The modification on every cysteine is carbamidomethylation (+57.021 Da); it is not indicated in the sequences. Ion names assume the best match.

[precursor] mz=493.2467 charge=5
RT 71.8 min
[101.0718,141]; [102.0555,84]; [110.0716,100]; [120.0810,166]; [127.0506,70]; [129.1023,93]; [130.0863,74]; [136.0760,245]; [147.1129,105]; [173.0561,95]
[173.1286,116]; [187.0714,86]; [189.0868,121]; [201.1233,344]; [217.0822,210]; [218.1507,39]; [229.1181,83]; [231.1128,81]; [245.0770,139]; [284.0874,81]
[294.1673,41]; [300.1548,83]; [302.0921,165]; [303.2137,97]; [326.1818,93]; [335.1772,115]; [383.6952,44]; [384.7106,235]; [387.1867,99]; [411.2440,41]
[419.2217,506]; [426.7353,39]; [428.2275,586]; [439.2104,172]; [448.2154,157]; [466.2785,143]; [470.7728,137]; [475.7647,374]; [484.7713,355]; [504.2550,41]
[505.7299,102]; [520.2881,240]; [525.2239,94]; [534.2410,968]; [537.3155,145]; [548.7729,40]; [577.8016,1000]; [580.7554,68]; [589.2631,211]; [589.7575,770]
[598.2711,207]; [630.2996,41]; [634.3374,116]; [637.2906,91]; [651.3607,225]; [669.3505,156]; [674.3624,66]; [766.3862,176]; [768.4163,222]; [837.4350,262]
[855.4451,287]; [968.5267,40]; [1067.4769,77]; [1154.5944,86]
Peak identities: 147.1129 is y1 +K | 303.2137 is y2 +R | 466.2785 is y3 +Y | 537.3155 is y4 +A | 651.3607 is y5 +N | 326.1818 is y5++ | 766.3862 is y6 +D | 383.6952 is y6++ | 448.2154 is y7++ +E | 505.7299 is y8++ +D | 1067.4769 is y9 +G | 534.2410 is y9++ | 598.2711 is y10++ +Q | 294.1673 is b2 +HR | 669.3505 is b5 +VFE | 335.1772 is b5++ | 768.4163 is b6 +V | 384.7106 is b6++ | 855.4451 is b7 +S | 428.2275 is b7++ | 968.5267 is b8 +L | 484.7713 is b8++ | 520.2881 is b9++ +A | 1154.5944 is b10 +D | 577.8016 is b10++ | 634.3374 is b11++ +L | 129.1023 is y1-H2O | 130.0863 is y1-NH3 | 439.2104 is y7-H2O++ | 589.2631 is y10-H2O++ | 589.7575 is y10-NH3++ | 837.4350 is b7-H2O | 419.2217 is b7-H2O++ | 475.7647 is b8-H2O++ | 173.0561 is internal-GD | 173.1286 is internal-SL-CO | 187.0714 is internal-AD | 201.1233 is internal-SL | 217.0822 is internal-DE-CO | 229.1181 is internal-EV | 245.0770 is internal-DE | 300.1548 is internal-LAD | 387.1867 is internal-SLAD | 101.0718 is immonium Q | 102.0555 is immonium E | 110.0716 is immonium H | 120.0810 is immonium F | 136.0760 is immonium Y
Candidates:
1. HRVFEVSLADLQGDEDNAYRK, very strong, 99%
Modifications: none
Chemical formula: C106H164N32O36
Calculated mass: 2461.1986 Da
Mass error: -0.6 ppm
From protein: Small ribosomal subunit protein eS1z (RPS3AA, Q9CAV0)
Organism: Arabidopsis thaliana
Order not fixed by the main ion series: H1-R2, V3-E5

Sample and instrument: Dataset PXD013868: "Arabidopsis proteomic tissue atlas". The sample comes from Arabidopsis thaliana. Sample details: strain: Columbia-0; genotype: wild type. Proteins were proteolysed with trypsin. The fragmentation method was HCD, and the measurements were made on Q Exactive HF.